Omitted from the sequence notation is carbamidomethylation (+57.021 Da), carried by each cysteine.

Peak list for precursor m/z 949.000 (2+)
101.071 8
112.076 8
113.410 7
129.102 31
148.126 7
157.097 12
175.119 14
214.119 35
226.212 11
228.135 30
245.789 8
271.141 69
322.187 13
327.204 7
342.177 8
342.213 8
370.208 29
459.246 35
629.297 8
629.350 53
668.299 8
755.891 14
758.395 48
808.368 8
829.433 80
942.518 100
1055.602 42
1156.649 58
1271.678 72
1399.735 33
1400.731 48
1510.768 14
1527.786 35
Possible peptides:
* [Carbamyl]-IGGVQQDTILAEGLHFR [85%]
Share of listed intensity explained: 92%
Cleavages seen: 15 of 16
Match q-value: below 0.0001
Measured neutral mass: 1895.985 Da
Ion assignments: Imm-Q = 101.071, a1 = 129.102, b1 = 157.097, y1 = 175.119, b2 = 214.119, internal VQ = 228.135, b3 = 271.141, y2 = 322.187, internal GGVQ = 342.177, a4 = 342.213, b4 = 370.208, y3 = 459.246, y5 = 629.350, y13-NH3++ = 755.891, y6 = 758.395, y7 = 829.433, y8 = 942.518, y9 = 1055.602, y10 = 1156.649, y11 = 1271.678, y12 = 1399.735, y12 M+1 = 1400.731, y13-NH3 = 1510.768, y13 = 1527.786

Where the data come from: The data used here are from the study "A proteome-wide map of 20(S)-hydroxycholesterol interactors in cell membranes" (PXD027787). Sample source (organism): Mus musculus. Biotinylated probe pulldowns from NIH3T3 cell lysates; on-bead reduction, alkylation and trypsin digestion; C18 stage-tip desalting; TMT6/TMT10 labelling or label-free; Orbitrap Eclipse with real-time search and Q Exactive HF. Conditions of this sample: strain: NIH3T3; material: cell lysate; extract: biotinylated 20(S)-hydroxycholesterol probe pulldown. Protease for the digest: trypsin. The technique used to fragment the peptides was HCD.